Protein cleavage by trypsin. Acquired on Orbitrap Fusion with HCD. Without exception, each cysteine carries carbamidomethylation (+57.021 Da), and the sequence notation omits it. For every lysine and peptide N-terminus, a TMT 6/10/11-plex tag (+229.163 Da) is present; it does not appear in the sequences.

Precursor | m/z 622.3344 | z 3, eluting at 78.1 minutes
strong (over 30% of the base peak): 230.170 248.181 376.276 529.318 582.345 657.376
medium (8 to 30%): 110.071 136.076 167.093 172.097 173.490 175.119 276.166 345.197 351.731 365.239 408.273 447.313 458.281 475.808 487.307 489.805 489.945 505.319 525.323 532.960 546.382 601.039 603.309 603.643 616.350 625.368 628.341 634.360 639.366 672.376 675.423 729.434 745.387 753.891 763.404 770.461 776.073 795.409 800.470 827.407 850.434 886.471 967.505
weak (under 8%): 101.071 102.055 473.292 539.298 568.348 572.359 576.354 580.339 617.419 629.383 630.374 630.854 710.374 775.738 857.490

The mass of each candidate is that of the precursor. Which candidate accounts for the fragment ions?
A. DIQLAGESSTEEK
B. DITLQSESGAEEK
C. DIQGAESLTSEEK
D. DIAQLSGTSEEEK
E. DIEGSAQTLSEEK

The answer is D. Matched b and y ions: 6 for A, 6 for B, 5 for C, 11 for D and 5 for E.

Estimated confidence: confident
Ions assigned: immonium Q = 101.071, immonium E = 102.055, tag ion = 230.170, b1 = 345.197, y1 = 376.276, b2 = 458.281, y2-H2O = 487.307, y2 = 505.319, b3 = 529.318, y3-H2O = 616.350, a4 = 629.383, y3 = 634.360, b4-H2O = 639.366, b4 = 657.376, y4-H2O = 745.387, y4 = 763.404, b5 = 770.461, y5 = 850.434, b6 = 857.490